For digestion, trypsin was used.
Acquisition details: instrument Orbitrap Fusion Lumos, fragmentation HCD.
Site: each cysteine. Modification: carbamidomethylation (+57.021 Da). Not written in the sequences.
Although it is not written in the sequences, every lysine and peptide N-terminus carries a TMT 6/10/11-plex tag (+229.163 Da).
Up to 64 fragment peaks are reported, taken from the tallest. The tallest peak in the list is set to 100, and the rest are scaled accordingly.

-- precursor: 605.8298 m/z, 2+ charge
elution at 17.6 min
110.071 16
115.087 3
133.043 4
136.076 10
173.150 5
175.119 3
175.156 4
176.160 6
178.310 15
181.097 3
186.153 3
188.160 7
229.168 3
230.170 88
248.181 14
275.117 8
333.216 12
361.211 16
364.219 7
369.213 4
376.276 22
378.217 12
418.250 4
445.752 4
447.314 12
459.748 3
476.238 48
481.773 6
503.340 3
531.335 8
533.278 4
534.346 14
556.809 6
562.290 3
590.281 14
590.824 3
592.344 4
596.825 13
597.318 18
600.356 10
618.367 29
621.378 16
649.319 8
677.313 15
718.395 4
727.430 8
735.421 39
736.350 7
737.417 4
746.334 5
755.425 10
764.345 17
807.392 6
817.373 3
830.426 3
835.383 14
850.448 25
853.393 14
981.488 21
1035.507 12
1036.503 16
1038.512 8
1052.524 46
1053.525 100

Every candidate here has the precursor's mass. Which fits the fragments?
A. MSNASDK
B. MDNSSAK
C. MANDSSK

B (MDNSSAK). Counting the matched b and y ions gives 5 for A, 12 for B and 4 for C.

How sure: very strong, 99%
Ions assigned:
* 230.170 = whole tag
* 333.216 = a1
* 361.211 = b1
* 376.276 = y1
* 447.314 = y2
* 476.238 = b2
* 534.346 = y3
* 562.290 = a3
* 590.281 = b3
* 596.825 = prec-H2O++
* 597.318 = prec-NH3++
* 621.378 = y4
* 649.319 = a4
* 677.313 = b4
* 718.395 = y5-NH3
* 735.421 = y5
* 736.350 = a5
* 746.334 = b5-H2O
* 764.345 = b5
* 807.392 = a6
* 817.373 = b6-H2O
* 835.383 = b6
* 850.448 = y6